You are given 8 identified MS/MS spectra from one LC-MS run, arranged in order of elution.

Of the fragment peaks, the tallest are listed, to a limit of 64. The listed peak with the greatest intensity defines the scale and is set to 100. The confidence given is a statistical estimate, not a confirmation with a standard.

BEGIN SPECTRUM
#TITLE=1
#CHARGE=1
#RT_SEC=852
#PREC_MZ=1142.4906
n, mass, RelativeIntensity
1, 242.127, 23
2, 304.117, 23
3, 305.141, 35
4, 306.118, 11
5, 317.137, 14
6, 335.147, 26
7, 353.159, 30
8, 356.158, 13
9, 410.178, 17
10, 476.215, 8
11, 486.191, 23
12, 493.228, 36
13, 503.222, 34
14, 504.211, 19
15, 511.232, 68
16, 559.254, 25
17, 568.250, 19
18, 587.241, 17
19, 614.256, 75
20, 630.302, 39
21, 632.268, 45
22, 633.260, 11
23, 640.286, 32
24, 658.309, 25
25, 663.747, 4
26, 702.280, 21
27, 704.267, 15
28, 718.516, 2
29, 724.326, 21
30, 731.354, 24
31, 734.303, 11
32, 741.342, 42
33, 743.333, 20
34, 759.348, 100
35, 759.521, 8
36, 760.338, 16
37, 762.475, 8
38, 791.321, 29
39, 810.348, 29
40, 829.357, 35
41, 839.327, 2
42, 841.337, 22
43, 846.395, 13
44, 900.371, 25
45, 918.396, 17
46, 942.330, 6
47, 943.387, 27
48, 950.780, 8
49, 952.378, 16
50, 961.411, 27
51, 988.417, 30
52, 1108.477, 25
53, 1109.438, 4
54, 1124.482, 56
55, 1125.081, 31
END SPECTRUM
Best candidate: HSQGTFTSDY, 99%
From protein: Pro-glucagon (GCG, P01275)
Protein's organism: Homo sapiens
Residues whose order the peaks leave open: H1-S2
Fragment assignments: 759.35 b7 | 614.26 y5-18 | 511.23 b5 | 1124.48 prec-18 | 632.27 y5 | 741.34 b7-18 | 630.30 a6 | 493.23 b5-18 | 829.36 b8-17 | 640.29 b6-18 | 353.16 b3 | 988.42 y9-17 | 961.41 b9 | 943.39 b9-18 | 658.31 b6 | 900.37 y8-18 | 731.35 a7 | 304.12 int TSD | 410.18 b4 | 918.40 y8 | 846.40 b8

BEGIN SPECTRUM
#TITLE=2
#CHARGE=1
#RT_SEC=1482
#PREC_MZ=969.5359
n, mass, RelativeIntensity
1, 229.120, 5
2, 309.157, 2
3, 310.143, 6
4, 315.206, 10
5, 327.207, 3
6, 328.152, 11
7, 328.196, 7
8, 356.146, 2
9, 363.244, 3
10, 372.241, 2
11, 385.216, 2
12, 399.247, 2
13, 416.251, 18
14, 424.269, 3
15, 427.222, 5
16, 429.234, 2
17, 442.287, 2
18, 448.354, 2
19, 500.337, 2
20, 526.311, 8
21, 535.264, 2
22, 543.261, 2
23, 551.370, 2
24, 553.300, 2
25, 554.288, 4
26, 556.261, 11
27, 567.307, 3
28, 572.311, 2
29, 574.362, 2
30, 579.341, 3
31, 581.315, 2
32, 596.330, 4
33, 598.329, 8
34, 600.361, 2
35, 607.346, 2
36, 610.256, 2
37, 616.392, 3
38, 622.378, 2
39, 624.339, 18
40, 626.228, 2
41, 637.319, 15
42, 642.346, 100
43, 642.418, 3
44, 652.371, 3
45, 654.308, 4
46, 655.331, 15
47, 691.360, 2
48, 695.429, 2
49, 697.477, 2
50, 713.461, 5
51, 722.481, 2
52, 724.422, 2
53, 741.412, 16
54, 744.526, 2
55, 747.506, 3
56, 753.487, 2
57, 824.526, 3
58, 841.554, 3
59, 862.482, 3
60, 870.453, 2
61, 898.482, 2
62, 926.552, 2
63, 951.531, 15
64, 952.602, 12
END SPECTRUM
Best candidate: VEVPETPKA, 99%
From protein: Melanoma-associated antigen D2 (MAGED2, Q9UNF1)
Protein's organism: Homo sapiens
Residues whose order the peaks leave open: P4-E5, P7-A9
Fragment assignments: 642.35 y6 | 416.25 y4 | 624.34 y6-18 | 741.41 y7 | 637.32 b6-18 | 655.33 b6 | 951.53 prec-18 | 328.15 int PET | 315.21 y3 | 328.20 b3 | 310.14 int PET-18 | 229.12 b2 | 427.22 int VPET | 554.29 b5 | 862.48 b8-18 | 327.21 int TPK | 553.30 int PETPK | 870.45 y8

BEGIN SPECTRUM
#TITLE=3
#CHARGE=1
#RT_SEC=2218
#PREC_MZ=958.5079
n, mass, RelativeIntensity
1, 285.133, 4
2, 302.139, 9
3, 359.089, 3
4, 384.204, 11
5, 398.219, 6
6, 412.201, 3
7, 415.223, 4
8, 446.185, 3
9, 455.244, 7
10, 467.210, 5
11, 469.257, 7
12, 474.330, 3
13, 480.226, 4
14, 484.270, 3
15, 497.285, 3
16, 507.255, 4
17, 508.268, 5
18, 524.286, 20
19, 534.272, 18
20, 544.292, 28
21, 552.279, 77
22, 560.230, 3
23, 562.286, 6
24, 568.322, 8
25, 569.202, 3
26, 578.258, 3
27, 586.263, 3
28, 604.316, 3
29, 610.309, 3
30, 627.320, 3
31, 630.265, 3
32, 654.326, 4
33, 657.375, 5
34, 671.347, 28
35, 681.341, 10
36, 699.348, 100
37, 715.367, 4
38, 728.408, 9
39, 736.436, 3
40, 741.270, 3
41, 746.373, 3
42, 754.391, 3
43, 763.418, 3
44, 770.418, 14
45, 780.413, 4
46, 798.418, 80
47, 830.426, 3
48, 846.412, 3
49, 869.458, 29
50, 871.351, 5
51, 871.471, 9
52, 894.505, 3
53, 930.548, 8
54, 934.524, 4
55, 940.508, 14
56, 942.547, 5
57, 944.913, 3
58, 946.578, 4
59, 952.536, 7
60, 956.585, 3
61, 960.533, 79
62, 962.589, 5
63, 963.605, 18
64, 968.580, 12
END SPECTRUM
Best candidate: TEALHFVAA, 99%
From protein: Major centromere autoantigen B (CENPB, P07199)
Protein's organism: Homo sapiens
Residues whose order the peaks leave open: T1-E2
Fragment assignments: 699.35 b6 | 798.42 b7 | 552.28 b5 | 869.46 b8 | 544.29 y5 | 671.35 a6 | 524.29 a5 | 534.27 b5-18 | 940.51 prec-18 | 770.42 a7 | 384.20 int HFV | 681.34 b6-18 | 728.41 y7 | 302.14 b3 | 455.24 int HFVA | 469.26 int ALHF | 398.22 int LHF | 657.38 y6 | 780.41 b7-18 | 285.13 int HF | 415.22 b4 | 497.29 int LHFV

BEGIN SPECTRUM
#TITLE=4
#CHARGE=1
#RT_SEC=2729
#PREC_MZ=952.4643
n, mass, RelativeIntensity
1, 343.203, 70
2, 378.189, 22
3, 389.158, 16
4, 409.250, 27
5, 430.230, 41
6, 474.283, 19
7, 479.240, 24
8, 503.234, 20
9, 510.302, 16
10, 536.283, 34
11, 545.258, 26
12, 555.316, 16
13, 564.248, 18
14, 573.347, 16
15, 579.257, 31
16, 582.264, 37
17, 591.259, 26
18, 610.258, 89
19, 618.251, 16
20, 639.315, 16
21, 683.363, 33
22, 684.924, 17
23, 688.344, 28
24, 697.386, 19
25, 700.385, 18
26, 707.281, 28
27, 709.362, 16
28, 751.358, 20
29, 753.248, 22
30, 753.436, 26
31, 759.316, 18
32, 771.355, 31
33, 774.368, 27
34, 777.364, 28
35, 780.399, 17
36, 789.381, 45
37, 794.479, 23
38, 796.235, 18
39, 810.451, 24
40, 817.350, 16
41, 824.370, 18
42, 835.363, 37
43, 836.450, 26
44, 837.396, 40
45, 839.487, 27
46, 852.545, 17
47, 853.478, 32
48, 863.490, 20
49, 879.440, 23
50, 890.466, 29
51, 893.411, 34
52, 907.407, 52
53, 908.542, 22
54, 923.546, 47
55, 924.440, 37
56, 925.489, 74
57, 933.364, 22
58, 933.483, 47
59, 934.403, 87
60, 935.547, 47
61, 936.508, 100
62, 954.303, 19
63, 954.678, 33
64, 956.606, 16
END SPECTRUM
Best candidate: YPFDSPQV, 90%
From protein: Ubiquitin-conjugating enzyme E2 W (UBE2W, Q96B02)
Protein's organism: Homo sapiens
Residues whose order the peaks leave open: P2-F3, P6-Q7
Fragment assignments: 610.26 b5 | 343.20 y3 | 789.38 y7 | 430.23 y4 | 582.26 a5 | 835.36 b7 | 545.26 y5 | 817.35 b7-18

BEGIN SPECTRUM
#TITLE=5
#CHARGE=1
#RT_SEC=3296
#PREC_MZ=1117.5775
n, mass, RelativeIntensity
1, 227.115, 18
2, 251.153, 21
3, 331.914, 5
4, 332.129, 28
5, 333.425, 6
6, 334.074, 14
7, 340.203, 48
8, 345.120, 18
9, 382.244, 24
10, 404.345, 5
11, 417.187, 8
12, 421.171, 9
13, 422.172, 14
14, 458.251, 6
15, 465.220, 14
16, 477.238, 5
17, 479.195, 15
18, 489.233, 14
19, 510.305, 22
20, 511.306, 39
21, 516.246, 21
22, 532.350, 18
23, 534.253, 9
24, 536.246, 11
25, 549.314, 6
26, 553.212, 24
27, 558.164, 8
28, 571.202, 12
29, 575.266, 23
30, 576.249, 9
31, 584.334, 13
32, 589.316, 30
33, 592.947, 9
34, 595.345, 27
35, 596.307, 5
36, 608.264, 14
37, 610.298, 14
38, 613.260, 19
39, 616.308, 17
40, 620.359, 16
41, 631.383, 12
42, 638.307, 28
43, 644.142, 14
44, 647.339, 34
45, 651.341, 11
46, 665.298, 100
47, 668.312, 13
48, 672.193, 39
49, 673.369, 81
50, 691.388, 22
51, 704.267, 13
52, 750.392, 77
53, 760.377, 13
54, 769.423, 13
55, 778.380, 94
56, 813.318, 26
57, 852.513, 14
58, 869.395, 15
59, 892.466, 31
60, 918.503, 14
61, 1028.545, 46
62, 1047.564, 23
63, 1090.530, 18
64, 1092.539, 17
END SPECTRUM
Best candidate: AEMLYGLIHA, 99%
From protein: Casein kinase II subunit beta (CSNK2B, P67870)
Protein's organism: Homo sapiens
Residues whose order the peaks leave open: A1-M3, H9-A10
Fragment assignments: 665.30 b6 | 778.38 b7 | 673.37 y6 | 750.39 a7 | 340.20 y3 | 332.13 b3 | 510.31 y5 | 227.12 y2 | 465.22 int MLYG | 760.38 b7-18

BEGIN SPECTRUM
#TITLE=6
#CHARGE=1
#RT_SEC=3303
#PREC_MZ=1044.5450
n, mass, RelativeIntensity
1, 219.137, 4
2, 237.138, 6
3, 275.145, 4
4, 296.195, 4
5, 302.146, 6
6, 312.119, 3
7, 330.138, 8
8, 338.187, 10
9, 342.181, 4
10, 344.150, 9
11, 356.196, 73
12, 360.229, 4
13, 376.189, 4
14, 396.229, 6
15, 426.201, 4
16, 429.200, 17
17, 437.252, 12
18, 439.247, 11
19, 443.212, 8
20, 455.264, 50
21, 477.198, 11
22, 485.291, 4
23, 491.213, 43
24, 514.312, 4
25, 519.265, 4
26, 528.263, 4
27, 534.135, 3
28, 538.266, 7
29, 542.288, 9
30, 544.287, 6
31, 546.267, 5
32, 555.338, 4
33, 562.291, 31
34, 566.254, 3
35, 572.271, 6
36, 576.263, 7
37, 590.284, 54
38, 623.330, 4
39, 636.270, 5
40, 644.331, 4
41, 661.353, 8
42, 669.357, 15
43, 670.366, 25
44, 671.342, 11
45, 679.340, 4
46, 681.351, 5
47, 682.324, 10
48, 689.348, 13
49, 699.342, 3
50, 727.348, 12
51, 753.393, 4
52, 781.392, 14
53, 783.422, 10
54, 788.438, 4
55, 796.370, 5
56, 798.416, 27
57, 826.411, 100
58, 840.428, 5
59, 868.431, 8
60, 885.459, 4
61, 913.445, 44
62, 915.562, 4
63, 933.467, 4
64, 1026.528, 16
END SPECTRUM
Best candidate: FLDDVVHSL, 99%
From protein: Probable JmjC domain-containing histone demethylation protein 2C (JMJD1C, Q15652)
Protein's organism: Homo sapiens
Residues whose order the peaks leave open: F1-D3
Fragment assignments: 826.41 b7 | 356.20 y3 | 590.28 b5 | 455.26 y4 | 913.45 b8 | 491.21 b4 | 562.29 a5 | 798.42 a7 | 429.20 int DDVV | 1026.53 prec-18 | 669.36 y6 | 689.35 b6 | 437.25 y4-18 | 671.34 b6-18 | 338.19 y3-18 | 344.15 int LDD | 661.35 a6 | 443.21 int LDDV | 572.27 b5-18 | 237.14 int VH | 376.19 b3 | 885.46 a8 | 219.14 y2

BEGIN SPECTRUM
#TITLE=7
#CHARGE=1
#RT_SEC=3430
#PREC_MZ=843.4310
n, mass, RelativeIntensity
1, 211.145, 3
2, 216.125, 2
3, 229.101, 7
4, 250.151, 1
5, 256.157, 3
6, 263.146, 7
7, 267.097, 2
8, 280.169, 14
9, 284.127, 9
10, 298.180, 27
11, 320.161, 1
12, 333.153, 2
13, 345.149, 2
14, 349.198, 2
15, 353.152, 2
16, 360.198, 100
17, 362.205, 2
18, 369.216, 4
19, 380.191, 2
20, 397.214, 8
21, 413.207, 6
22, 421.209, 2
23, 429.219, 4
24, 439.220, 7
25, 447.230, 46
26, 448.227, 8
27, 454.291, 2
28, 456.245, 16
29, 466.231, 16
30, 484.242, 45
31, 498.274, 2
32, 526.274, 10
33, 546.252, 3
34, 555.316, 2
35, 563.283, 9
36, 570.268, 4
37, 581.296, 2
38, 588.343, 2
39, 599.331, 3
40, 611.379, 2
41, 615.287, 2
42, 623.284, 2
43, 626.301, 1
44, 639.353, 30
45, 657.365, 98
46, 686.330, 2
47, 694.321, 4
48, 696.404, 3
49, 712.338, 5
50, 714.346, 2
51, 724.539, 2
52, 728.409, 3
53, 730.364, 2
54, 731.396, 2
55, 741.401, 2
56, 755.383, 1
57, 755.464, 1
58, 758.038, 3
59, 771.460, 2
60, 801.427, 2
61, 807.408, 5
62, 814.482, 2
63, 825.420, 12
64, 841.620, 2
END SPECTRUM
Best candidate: DAPLSPML, 99%
From protein: Forkhead box protein O3 (FOXO3, O43524)
Protein's organism: Homo sapiens
Residues whose order the peaks leave open: none
Fragment assignments: 360.20 y3 | 657.37 y6 | 447.23 y4 | 484.24 b5 | 639.35 y6-18 | 298.18 int PLS | 466.23 b5-18 | 456.25 a5 | 280.17 int PLS-18 | 825.42 prec-18 | 526.27 int PLSPM | 563.28 b6-18 | 284.13 b3 | 397.21 b4 | 448.23 y4+i | 263.15 y2 | 229.10 int PM | 712.34 b7 | 369.22 a4 | 429.22 y4-18 | 694.32 b7-18 | 728.41 y7 | 211.15 int PL | 581.30 b6

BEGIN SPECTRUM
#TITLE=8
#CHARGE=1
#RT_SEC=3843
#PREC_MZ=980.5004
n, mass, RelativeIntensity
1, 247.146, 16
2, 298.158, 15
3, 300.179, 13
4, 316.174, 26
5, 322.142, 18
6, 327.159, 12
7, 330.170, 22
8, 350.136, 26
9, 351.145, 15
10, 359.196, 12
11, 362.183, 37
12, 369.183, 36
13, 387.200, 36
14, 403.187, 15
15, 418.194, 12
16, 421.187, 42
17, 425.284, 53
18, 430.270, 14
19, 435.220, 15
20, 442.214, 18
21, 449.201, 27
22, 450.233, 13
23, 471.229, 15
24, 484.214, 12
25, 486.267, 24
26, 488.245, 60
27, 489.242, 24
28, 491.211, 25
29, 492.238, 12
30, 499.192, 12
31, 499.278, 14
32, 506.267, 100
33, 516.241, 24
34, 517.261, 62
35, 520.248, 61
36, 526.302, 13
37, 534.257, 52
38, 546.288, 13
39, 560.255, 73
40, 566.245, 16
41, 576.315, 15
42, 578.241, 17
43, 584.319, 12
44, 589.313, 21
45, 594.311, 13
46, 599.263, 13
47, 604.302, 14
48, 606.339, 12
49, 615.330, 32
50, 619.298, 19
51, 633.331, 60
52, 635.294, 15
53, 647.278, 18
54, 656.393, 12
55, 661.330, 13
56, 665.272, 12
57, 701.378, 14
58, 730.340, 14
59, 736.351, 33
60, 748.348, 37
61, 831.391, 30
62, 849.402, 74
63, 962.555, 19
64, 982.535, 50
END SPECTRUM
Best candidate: MLFPGCISL, 90%
From protein: Microtubule-associated protein RP/EB family member 2 (MAPRE2, Q15555)
Protein's organism: Homo sapiens
Residues whose order the peaks leave open: M1-L2, C6-S8
Fragment assignments: 849.40 b8 | 736.35 y7 | 831.39 b8-18 | 489.24 b4 | 589.31 y6 | 435.22 y4 | 471.23 b4-18 | 546.29 b5 | 492.24 y5

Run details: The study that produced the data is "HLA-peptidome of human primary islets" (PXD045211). The sample was sourced from Homo sapiens. The sample: material: pancreatic islets; clinical group: non-diabetic donor; treatment: none (untreated); extract: HLA class I-bound peptides (W6/32 immunoprecipitation). The peptides were not produced by a protease digestion step. Measurements were performed with timsTOF SCP as the instrument.